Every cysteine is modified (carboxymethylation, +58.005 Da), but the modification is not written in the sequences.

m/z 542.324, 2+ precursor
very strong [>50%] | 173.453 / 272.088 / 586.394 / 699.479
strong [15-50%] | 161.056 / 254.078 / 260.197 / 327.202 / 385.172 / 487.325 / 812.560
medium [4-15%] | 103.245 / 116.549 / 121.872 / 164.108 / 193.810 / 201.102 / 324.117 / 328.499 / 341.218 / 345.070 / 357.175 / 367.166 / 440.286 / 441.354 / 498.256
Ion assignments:
260.197: y2 +LK
487.325: y4 +NL
586.394: y5 +V
699.479: y6 +I
812.560: y7 +L
272.088: b2 +[Formyl]-DQ
385.172: b3 +L
498.256: b4 +I
254.078: b2-H2O
357.175: a3
327.202: IVN internal
341.218: NLL internal
440.286: LIVN internal
Peptide call: [Formyl]-DQLIVNLLK
Assignment confidence: very likely
Mods: formylation on the N-terminus; Monoisotopic mass: 1082.6336 Da; Explained intensity: 64%; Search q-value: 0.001

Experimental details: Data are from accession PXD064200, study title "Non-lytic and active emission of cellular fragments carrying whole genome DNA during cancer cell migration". Species: Mus musculus. The digest was prepared with trypsin. Instrument | Orbitrap Fusion.